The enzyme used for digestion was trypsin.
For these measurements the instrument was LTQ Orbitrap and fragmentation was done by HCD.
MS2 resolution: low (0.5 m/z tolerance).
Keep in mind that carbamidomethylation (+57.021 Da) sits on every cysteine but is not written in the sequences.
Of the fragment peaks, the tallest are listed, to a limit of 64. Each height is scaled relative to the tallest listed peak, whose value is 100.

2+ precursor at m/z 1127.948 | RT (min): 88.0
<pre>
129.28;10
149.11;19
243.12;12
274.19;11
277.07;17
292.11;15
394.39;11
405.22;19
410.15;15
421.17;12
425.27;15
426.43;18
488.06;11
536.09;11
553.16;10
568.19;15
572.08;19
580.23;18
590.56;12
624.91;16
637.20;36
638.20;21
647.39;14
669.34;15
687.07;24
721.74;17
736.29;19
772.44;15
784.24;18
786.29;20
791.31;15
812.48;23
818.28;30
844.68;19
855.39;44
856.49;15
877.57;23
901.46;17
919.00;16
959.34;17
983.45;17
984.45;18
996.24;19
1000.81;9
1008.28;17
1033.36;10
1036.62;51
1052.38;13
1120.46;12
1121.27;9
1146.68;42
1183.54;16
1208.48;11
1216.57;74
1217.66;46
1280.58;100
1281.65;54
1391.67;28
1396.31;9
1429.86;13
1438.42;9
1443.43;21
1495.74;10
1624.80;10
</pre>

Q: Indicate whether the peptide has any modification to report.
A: Yes, the peptide bears oxidation on M13.

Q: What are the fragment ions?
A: 394.39: y3 +CSK; 580.23: y4 +W; 637.20: y5 +G; 784.24: y6 +M[Oxidation]; 855.39: y7 +A; 983.45: y8 +Q; 1183.54: y10 +SI; 1280.58: y11 +P; 1443.43: y12 +Y; 844.68: y14++ +ED; 277.07: b2 +FE; 568.19: b4 +MC; 812.48: b6 +ED; 669.34: a5; 856.49: y7 M+1; 1281.65: y11 M+1

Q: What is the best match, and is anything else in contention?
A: FEMCEDYPSIQAM[Oxidation]GWCSK (near certain, 99%)

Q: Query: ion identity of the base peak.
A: The peak at m/z 1280.58 is y11: the last 11 residues (PSIQAMGWCSK), charge 1+.